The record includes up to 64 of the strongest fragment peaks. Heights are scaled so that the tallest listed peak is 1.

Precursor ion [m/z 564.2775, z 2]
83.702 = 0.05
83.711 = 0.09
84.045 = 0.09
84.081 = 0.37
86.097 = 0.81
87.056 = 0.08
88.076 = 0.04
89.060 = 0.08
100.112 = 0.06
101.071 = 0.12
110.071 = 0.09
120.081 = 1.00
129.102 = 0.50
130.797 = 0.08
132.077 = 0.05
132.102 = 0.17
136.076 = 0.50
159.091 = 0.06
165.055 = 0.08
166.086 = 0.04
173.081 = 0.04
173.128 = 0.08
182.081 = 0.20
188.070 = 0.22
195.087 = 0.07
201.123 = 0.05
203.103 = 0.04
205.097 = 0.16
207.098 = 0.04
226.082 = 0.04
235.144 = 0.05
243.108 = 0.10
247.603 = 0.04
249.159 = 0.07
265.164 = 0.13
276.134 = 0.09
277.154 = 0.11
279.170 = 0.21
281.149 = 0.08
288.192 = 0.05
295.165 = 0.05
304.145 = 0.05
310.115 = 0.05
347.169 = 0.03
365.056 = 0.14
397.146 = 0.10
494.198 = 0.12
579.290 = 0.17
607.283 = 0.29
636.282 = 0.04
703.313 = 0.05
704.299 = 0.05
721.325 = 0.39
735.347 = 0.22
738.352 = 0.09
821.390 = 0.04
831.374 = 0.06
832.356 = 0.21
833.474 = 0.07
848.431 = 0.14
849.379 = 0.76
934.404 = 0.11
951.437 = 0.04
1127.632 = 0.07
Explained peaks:
| m/z | ion |
|---|---|
| 132.102 | y1 |
| 279.170 | y2 |
| 195.087 | b2 |
| 310.115 | b3 |
| 397.146 | b4 |
| 494.198 | b5 |
| 247.603 | b5 2+ |
| 607.283 | b6 |
| 304.145 | b6 2+ |
| 721.325 | b7 |
| 849.379 | b8 |
| 703.313 | b7-H2O |
| 704.299 | b7-NH3 |
| 831.374 | b8-H2O |
| 832.356 | b8-NH3 |
| 579.290 | a6 |
| 821.390 | a8 |
| 243.108 | NQ internal |
| 276.134 | QF internal |
| 84.045 | imm(Q-NH3) |
| 86.097 | imm(L/I) |
| 87.056 | imm(N) |
| 101.071 | imm(Q) |
| 110.071 | imm(H) |
| 120.081 | imm(F) |
Peptide: GHDSPLNQFL (0.99)
PTMs: none
Elemental formula: C50H74N14O16
Calculated monoisotopic mass: 1126.5407 Da
Precursor mass error: -0.2 ppm
Matched intensity: 55%
Cleavages seen: 8 of 9
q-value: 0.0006
Source protein: Mitochondrial basic amino acids transporter (SLC25A29, Q8N8R3)
Protein positions: 88-97
Order not shown by the fragments: G1-H2

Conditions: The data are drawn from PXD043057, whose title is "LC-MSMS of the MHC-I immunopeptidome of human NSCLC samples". The sample analysed here came from Homo sapiens. Conditions of this sample: material: lung tumor tissue; clinical group: non-small cell lung carcinoma; extract: MHC class I immunoprecipitation (W6/32), eluted peptides. The spectra come from peptides that were not subjected to protease digestion. Run on orbitrap.